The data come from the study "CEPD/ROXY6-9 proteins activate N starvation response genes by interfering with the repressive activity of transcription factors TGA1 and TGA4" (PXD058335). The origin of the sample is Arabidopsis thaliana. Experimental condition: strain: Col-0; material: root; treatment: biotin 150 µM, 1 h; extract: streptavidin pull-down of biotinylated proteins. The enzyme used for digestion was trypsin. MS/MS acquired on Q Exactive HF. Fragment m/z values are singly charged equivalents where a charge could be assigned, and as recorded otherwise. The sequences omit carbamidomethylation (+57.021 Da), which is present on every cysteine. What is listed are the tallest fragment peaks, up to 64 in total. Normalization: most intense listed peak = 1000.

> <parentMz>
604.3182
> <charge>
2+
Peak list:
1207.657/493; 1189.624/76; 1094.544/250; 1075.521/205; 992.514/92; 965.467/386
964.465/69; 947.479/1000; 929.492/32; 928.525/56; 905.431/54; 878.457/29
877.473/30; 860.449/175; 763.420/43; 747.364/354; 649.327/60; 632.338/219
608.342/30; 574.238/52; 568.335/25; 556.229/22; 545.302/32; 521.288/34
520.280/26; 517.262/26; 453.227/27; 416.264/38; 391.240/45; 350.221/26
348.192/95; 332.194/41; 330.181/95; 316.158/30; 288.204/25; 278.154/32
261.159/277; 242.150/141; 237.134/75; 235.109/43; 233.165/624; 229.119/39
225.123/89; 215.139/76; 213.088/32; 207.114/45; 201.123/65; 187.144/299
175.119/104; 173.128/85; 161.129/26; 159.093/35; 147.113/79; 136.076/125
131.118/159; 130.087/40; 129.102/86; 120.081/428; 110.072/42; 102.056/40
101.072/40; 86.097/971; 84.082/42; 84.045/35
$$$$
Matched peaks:
175.12  y1+ +R
288.20  y2+ +L
416.26  y3+ +Q
545.30  y4+ +E
632.34  y5+ +S
747.36  y6+ +D
860.45  y7+ +L
947.48  y8+ +S
1094.54  y9+ +F
261.16  b2+ +IF
348.19  b3+ +S
330.18  b3-H2O+
233.17  a2+
173.13  internal-SL-CO
201.12  internal-SL
207.11  internal-FS-CO
229.12  internal-LD
235.11  internal-FS
242.15  internal-QL
84.05  E-H2O immonium
86.10  L/I immonium
101.07  Q immonium
102.06  E immonium
120.08  F immonium
Interpretation: IFSLDSEQLR (confidence 0.99)
PTMs: none
Molecular formula: C53H86N14O18
Error: -2.2 ppm
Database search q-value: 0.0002